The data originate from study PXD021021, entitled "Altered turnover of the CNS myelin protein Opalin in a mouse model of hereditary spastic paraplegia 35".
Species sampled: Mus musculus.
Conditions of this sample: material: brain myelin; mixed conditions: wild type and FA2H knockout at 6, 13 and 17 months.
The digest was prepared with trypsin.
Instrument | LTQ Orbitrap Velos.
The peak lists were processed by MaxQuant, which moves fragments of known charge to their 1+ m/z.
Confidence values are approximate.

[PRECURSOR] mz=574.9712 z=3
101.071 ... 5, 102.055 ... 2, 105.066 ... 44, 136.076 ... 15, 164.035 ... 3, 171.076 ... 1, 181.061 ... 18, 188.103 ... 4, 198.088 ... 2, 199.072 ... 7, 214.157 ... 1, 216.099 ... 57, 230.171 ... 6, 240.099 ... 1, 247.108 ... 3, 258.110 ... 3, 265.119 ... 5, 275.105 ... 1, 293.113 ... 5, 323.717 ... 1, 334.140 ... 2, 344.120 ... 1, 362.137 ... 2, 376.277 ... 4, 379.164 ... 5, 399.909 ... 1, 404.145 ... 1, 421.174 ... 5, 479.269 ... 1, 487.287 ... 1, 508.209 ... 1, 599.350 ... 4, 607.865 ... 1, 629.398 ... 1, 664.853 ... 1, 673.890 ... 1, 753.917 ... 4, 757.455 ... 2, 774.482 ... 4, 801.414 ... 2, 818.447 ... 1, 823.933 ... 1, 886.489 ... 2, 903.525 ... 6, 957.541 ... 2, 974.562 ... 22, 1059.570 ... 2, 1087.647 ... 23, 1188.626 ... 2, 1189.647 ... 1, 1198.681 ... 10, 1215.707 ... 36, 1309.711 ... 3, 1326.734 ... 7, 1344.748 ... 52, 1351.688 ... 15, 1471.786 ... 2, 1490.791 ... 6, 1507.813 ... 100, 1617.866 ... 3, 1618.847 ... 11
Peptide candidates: {"SQYEQLAEQNRK(+229.16)": 0.99}
Chemical formula: C70[13C]4H120N21[15N]O25
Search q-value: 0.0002
Protein: Keratin, type I cytoskeletal 10 (KRT10, P13645)
Protein positions: 323-334
Taxon: Homo sapiens
Measured neutral mass: 1721.892 Da
Residues whose order the peaks leave open: N10-R11
Fragment matches: 101.071 [immonium Q], 102.055 [immonium E], 136.076 [immonium Y], 188.103 [a2], 198.088 [b2-H2O], 199.072 [b2-NH3], 216.099 [b2], 230.171 [tag ion], 240.099 [int EQ-H2O], 258.110 [int EQ], 265.119 [int YE-CO], 275.105 [int YE-H2O], 293.113 [int YE], 323.717 [y3^2], 362.137 [b3-NH3], 376.277 [y1], 379.164 [b3], 421.174 [int QYE], 479.269 [y6-NH3^2], 508.209 [b4], 599.350 [y8-H2O^2], 629.398 [y3-NH3], 757.455 [y4-NH3], 774.482 [y4], 818.447 [y11^2], 903.525 [y5], 957.541 [y6-NH3], 974.562 [y6], 1087.647 [y7], 1198.681 [y8-NH3], 1215.707 [y8], 1326.734 [y9-H2O], 1344.748 [y9], 1490.791 [y10-NH3], 1507.813 [y10], 1617.866 [y11-H2O], 1618.847 [y11-NH3]